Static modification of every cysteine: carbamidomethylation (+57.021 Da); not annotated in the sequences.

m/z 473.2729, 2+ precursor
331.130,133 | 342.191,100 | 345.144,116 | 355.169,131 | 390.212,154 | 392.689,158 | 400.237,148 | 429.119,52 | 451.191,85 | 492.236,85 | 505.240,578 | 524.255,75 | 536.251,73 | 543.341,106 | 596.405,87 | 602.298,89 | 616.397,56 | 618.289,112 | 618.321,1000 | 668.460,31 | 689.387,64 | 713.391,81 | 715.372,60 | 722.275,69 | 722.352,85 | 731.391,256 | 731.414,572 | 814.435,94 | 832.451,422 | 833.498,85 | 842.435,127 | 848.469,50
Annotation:
mz,ion
390.21,y3 +QSR
505.24,y4 +D
618.32,y5 +L
731.41,y6 +L
832.45,y7 +T
713.39,y6-H2O
814.44,y7-H2O
331.13,internal DQS
Likeliest peptide: LTLLDQSR (confidence 99%)
PTMs: none; Elemental formula: C40H72N12O14; Cleavages seen: 5 of 7; Protein: Cobaltochelatase subunit CobS (BruAb1_1997, Q57AN5); Organism: Brucella abortus; Observed mass: 944.531 Da

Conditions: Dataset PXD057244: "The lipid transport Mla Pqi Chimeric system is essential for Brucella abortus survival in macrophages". Origin (species): Brucella abortus. Experimental condition: material: cell lysate; extract: Strep-tag affinity pull-down of MpcA (MagStrep XT beads). The digestion used trypsin. The instrument in this experiment was timsTOF Pro.